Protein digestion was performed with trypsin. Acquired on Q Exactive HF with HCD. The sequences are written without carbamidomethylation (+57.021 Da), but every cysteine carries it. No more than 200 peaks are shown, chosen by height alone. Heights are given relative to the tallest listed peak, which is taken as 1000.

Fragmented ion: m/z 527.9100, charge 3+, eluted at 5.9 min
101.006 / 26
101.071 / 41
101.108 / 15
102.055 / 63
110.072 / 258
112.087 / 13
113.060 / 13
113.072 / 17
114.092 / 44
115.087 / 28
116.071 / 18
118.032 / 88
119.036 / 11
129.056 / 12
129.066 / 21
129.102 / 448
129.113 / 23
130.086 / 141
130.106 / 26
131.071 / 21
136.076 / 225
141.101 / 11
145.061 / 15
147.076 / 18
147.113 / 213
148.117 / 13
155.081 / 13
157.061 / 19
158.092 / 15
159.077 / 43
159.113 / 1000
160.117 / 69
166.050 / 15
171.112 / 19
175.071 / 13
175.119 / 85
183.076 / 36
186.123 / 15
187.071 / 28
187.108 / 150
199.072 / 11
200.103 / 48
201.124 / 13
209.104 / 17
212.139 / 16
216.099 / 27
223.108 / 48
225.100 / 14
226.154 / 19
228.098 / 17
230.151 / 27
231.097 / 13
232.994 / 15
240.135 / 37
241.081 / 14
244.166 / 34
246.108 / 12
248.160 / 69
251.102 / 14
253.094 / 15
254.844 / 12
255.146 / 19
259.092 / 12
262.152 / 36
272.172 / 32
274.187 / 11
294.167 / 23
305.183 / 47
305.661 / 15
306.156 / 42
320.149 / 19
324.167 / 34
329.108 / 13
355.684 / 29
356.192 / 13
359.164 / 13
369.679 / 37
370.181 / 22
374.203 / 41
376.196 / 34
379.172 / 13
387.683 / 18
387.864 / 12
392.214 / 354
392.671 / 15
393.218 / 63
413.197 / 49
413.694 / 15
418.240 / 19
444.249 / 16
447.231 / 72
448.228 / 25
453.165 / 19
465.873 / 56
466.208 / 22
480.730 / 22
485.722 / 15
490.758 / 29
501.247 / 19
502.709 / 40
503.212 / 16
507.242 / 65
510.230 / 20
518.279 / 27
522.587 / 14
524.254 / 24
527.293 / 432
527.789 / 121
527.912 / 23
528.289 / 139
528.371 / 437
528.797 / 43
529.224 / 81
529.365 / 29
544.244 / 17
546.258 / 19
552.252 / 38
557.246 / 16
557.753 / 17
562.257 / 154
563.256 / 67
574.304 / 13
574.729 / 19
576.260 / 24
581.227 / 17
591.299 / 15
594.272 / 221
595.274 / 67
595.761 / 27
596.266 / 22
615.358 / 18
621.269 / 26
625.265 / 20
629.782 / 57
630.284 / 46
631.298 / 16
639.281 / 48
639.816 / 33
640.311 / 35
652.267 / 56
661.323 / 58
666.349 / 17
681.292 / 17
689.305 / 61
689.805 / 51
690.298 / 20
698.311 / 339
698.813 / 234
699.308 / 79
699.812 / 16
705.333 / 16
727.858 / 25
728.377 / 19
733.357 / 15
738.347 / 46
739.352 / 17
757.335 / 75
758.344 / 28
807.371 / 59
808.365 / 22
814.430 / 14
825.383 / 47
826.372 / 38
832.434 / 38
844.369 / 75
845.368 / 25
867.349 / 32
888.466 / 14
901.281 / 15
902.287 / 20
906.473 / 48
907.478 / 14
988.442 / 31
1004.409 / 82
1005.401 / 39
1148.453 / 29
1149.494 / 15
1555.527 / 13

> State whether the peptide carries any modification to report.
None to report.

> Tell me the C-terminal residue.
K (lysine).

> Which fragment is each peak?
101.11 is imm(K), 102.06 is imm(E), 110.07 is imm(H), 112.09 is imm(R-NH3), 116.07 is y2-NH3++, 129.10 is y1-H2O, 129.11 is imm(R), 130.09 is y1-NH3, 130.11 is y1-H2O 13C, 136.08 is imm(Y), 145.06 is int SG, 147.11 is y1, 148.12 is y1 13C, 159.08 is int GT, 159.11 is a2, 160.12 is a2 13C, 187.11 is b2, 223.11 is int SY-CO, 228.10 is int SGT-H2O, 230.15 is y2-H2O, 231.10 is int EE-CO, 241.08 is int EE-H2O, 246.11 is int SGT, 248.16 is y2, 251.10 is int SY, 259.09 is int EE, 294.17 is int HR, 305.18 is y3, 306.16 is b3-H2O, 324.17 is b3, 369.68 is b6++, 370.18 is b6++ 13C, 374.20 is y4-H2O, 379.17 is y7++, 392.21 is y4, 393.22 is y4 13C, 413.20 is b7++, 453.17 is int SYSD, 465.87 is y12+++, 466.21 is y12+++ 13C, 485.72 is b8-H2O++, 507.24 is y5, 527.91 is p+++, 552.25 is int HREE, 576.26 is y6-H2O, 591.30 is b5-H2O, 594.27 is y6, 595.27 is y6 13C, 595.76 is b10++, 596.27 is b10++ 13C, 621.27 is y11-NH3++, 629.78 is y11++, 630.28 is y11++ 13C, 639.28 is b11++, 689.31 is y12-H2O++, 689.81 is y12-H2O++ 13C, 698.31 is y12++, 698.81 is y12++ 13C, 699.31 is y12++ 13C2, 699.81 is y12++ 13C3, 738.35 is b6, 739.35 is b6 13C, 757.34 is y7, 758.34 is y7 13C, 807.37 is b7-H2O, 825.38 is b7, 844.37 is y8, 845.37 is y8 13C, 988.44 is b8

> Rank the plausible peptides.
SVHREESYSDSGTK 0.99